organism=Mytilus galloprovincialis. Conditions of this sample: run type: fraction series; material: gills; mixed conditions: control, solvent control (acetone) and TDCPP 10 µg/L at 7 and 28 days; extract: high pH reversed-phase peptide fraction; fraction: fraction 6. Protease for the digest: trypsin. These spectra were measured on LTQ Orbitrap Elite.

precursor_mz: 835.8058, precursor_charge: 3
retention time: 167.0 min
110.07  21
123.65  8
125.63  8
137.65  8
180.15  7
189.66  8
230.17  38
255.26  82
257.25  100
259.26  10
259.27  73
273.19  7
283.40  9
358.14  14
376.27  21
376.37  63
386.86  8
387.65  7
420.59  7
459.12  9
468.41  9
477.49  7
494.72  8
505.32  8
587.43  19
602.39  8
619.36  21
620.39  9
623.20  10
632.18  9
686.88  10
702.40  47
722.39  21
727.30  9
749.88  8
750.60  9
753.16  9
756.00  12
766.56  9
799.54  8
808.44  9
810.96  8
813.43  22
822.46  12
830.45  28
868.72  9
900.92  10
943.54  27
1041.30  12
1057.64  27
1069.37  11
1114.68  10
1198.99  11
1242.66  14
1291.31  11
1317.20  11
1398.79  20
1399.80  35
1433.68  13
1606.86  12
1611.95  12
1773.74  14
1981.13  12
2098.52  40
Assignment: [+229.1629]-K[+229.1629]LPEMINDVLQM[+15.9949]NEK[+229.1629]
Probability: 0.90
Mods: a TMT 6/10/11-plex tag on the N-terminus, a TMT 6/10/11-plex tag on K1, oxidation on M12 and a TMT 6/10/11-plex tag on K15
Formula: C101[13C]12H192N23[15N]3O32S2
Calculated mass: 2504.3951 Da
Precursor error: +0.2 ppm
Matched intensity: 25%
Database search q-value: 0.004
Measured neutral mass: 2504.396 Da
Residues the ladder does not order: L2-M5, I6-D8, V9-L10, Q11-M12
Fragment matches: y4-CH4SO (702.40), whole tag (230.17), b8 (1399.80), y5-CH4SO (830.45), y6-CH4SO (943.54), b5 (1057.64), y1 (376.27), y3 (619.36), b1 (587.43), b10 (1611.95), y2 (505.32)